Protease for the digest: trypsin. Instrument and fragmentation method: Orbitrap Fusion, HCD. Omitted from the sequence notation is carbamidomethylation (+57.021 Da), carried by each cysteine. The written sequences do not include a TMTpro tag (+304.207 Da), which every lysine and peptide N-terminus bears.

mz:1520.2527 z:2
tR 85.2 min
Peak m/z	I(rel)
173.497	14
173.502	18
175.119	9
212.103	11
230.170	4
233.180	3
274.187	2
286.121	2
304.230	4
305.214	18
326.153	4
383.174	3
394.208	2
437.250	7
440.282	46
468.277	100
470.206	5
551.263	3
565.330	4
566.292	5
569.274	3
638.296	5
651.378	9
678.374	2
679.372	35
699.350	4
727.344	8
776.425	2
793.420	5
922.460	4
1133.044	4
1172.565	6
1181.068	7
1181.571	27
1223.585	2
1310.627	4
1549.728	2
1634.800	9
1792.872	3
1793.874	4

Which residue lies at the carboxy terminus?
It is arginine (R).

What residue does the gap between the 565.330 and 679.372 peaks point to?
They sit 114.042 apart, and that matches asparagine (N) (residue mass 114.043).

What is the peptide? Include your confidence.
  YPNPPMGSVSAPNLSTAEENLEYVR [strong]

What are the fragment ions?
y1 175.119
int PN 212.103
y2 274.187
int PMG 286.121
whole tag 305.214
int PPM 326.153
int PPMG 383.174
y3 437.250
a1 440.282
b1 468.277
int PPMGS 470.206
b2 565.330
y4 566.292
int PPMGSV 569.274
a3 651.378
b3 679.372
b4 776.425
y6 793.420
y7 922.460
y22-NH3++ 1172.565
y22++ 1181.068
y10 1223.585
y11 1310.627
y14 1634.800
y16 1792.872
y16 M+1 1793.874